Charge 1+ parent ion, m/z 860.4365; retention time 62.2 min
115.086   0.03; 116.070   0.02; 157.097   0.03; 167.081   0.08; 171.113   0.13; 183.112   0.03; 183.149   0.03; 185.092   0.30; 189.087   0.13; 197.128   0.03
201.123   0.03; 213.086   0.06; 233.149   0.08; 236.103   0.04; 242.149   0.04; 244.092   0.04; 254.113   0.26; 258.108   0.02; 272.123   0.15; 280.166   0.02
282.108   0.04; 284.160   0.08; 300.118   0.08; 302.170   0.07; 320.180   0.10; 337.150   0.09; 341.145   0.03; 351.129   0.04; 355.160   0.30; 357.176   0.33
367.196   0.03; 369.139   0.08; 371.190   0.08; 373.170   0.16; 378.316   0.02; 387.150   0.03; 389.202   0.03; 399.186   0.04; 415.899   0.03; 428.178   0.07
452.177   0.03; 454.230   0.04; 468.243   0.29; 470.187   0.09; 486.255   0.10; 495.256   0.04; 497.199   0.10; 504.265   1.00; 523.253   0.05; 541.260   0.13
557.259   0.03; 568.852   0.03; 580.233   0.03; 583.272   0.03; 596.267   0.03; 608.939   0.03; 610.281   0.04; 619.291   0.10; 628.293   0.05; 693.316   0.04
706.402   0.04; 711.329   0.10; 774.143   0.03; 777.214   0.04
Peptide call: IGADPSSTL
Confidence in the match: almost certain, 99%
Lower-ranked matches: -
Modifications: none | Formula: C36H61N9O15 | Error: +0.6 ppm | Share of listed intensity explained: 55% | Backbone bonds with an ion: 6 of 8
Fragment ions:
115.086   0.03 unassigned; 116.070   0.02 unassigned; 157.097   0.03 unassigned; 167.081   0.08 unassigned; 171.113   0.13 b_2; 183.112   0.03 unassigned; 183.149   0.03 unassigned; 185.092   0.30 unassigned; 189.087   0.13 unassigned; 197.128   0.03 unassigned
201.123   0.03 unassigned; 213.086   0.06 unassigned; 233.149   0.08 y_2; 236.103   0.04 unassigned; 242.149   0.04 b_3; 244.092   0.04 GAD internal; 254.113   0.26 PSS-H2O internal; 258.108   0.02 unassigned; 272.123   0.15 PSS internal; 280.166   0.02 unassigned
282.108   0.04 DPS-H2O internal; 284.160   0.08 unassigned; 300.118   0.08 DPS internal; 302.170   0.07 y_3-H2O; 320.180   0.10 y_3; 337.150   0.09 unassigned; 341.145   0.03 GADP internal; 351.129   0.04 unassigned; 355.160   0.30 unassigned; 357.176   0.33 b_4
367.196   0.03 unassigned; 369.139   0.08 unassigned; 371.190   0.08 unassigned; 373.170   0.16 PSST internal; 378.316   0.02 unassigned; 387.150   0.03 DPSS internal; 389.202   0.03 y_4-H2O; 399.186   0.04 unassigned; 415.899   0.03 unassigned; 428.178   0.07 unassigned
452.177   0.03 unassigned; 454.230   0.04 b_5; 468.243   0.29 unassigned; 470.187   0.09 unassigned; 486.255   0.10 y_5-H2O; 495.256   0.04 unassigned; 497.199   0.10 unassigned; 504.265   1.00 y_5; 523.253   0.05 b_6-H2O; 541.260   0.13 b_6
557.259   0.03 unassigned; 568.852   0.03 unassigned; 580.233   0.03 unassigned; 583.272   0.03 unassigned; 596.267   0.03 unassigned; 608.939   0.03 unassigned; 610.281   0.04 b_7-H2O; 619.291   0.10 y_6; 628.293   0.05 b_7; 693.316   0.04 unassigned
706.402   0.04 unassigned; 711.329   0.10 b_8-H2O; 774.143   0.03 unassigned; 777.214   0.04 unassigned

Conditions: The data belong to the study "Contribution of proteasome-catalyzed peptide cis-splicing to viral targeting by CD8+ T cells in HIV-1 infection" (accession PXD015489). Species sampled: Homo sapiens. The experiment did not involve protease digestion of the sample. The peptides were measured on Orbitrap Fusion Lumos.